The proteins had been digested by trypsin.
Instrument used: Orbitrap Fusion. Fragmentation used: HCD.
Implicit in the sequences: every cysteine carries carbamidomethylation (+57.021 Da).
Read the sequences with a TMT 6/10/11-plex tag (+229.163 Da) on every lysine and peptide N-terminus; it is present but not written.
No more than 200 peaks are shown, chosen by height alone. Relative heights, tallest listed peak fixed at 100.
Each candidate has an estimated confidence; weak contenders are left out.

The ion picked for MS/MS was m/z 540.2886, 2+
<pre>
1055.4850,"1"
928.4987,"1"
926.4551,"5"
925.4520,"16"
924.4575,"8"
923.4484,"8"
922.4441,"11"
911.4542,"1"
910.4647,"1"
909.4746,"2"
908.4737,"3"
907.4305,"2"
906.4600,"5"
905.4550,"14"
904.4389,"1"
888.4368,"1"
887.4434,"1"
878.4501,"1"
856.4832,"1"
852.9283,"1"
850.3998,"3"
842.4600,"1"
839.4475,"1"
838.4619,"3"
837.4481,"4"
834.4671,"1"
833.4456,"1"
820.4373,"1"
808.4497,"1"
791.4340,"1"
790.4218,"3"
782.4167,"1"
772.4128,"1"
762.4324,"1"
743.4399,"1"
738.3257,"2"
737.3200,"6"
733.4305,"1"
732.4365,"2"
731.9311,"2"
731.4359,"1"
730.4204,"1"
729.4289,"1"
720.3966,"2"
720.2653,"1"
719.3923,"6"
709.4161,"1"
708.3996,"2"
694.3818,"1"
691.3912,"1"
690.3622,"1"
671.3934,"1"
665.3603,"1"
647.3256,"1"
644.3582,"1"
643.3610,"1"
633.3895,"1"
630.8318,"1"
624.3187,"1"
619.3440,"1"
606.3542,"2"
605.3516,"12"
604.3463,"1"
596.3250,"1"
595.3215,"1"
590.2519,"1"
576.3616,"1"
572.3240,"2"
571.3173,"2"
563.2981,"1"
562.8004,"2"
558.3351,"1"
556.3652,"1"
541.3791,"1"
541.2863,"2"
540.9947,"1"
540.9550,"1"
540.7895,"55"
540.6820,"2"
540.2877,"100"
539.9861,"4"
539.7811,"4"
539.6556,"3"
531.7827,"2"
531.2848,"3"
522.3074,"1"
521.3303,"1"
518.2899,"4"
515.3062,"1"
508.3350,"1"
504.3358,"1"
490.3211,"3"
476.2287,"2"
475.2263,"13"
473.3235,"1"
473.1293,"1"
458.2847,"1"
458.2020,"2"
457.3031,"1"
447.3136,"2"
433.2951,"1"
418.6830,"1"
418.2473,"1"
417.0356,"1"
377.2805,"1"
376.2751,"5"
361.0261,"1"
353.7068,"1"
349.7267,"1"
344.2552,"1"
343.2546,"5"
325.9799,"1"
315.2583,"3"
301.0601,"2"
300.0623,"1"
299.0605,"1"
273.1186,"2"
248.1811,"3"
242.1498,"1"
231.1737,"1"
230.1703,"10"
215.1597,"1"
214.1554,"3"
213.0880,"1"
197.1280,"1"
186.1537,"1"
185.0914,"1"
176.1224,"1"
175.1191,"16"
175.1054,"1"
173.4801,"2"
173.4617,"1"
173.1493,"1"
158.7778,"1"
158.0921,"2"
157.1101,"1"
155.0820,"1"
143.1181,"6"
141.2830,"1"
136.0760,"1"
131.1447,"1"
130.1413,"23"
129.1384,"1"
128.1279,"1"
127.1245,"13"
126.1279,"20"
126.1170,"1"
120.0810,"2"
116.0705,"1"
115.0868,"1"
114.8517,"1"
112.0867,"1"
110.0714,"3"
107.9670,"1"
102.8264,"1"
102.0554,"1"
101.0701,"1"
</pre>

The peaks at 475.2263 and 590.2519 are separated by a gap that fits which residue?
Spacing 115.0256 -> aspartate (D), residue mass 115.0269.

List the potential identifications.
#1 IFDNADR (0.95)

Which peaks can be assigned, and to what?
175.1191 = y1 +R, 475.2263 = y4 +NAD, 590.2519 = y5 +D, 737.3200 = y6 +F, 343.2546 = b1 +I, 490.3211 = b2 +F, 605.3516 = b3 +D, 719.3923 = b4 +N, 790.4218 = b5 +A, 905.4550 = b6 +D, 157.1101 = y1-H2O, 158.0921 = y1-NH3, 273.1186 = y2-NH3, 458.2020 = y4-NH3, 772.4128 = b5-H2O, 887.4434 = b6-H2O, 888.4368 = b6-NH3, 315.2583 = a1, 762.4324 = a5, 531.2848 = precursor-H2O(2+), 540.2877 = precursor(2+), 112.0867 = imm. R-NH3, 120.0810 = imm. F, 230.1703 = tag ion, 126.1170 = reporter ion, 126.1279 = reporter ion, 127.1245 = reporter ion, 128.1279 = reporter ion, 129.1384 = reporter ion, 130.1413 = reporter ion, 131.1447 = reporter ion, 176.1224 = y1 iso1, 231.1737 = tag ion iso1, 344.2552 = b1 iso1, 476.2287 = y4 iso1, 531.7827 = precursor-H2O(2+) iso1, 540.7895 = precursor(2+) iso1, 541.2863 = precursor(2+) iso2, 606.3542 = b3 iso1, 720.3966 = b4 iso1, 738.3257 = y6 iso1, 906.4600 = b6 iso1

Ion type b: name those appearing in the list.
b1, b2, b3, b4, b5 and b6.

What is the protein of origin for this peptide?
Vta1/callose synthase N-terminal domain-containing protein (CHLRE_03g145227v5, A0A2K3DVA8), residues 89 to 95.

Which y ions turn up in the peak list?
y1, y4, y5 and y6.

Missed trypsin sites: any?
Zero missed sites.